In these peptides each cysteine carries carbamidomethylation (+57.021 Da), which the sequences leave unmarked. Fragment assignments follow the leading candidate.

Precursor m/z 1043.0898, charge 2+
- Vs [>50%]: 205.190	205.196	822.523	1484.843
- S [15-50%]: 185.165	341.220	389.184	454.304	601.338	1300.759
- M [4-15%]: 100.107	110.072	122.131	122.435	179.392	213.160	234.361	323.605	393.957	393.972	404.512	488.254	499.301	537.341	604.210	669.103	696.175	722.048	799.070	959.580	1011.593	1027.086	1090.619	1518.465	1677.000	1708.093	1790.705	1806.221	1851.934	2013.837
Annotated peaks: 1484.843 y13; 822.523 y7; 389.184 internal QLM[Oxidation]; 341.220 b3; 185.165 a2; 454.304 b4; 1300.759 y11; 601.338 b5; 959.580 y8; 110.072 imm(H); 213.160 b2; 537.341 b5-64; 1090.619 y9; 499.301 y4
Putative peptide: VIQLM[Oxidation]PSPIMHPLILNPR, high
PTMs: oxidation on M5
Theoretical neutral mass: 2084.1639 Da
Error: +0.6 ppm
Explained intensity: 54%
Source protein: Transcription factor ETV6 (ETV6, P41212)
Location: 265-282
Taxon: Homo sapiens
Measured neutral mass: 2084.165 Da
Residues whose order the peaks leave open: V1-I2, P6-S7, P8-I9, P12-I14, L15-R18

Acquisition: Organism of origin: Homo sapiens. Recorded for this sample: strain: U2OS; material: cells; method: Q Exactive HF; fraction: F6. Cleavage enzyme: trypsin. Fragmentation: HCD.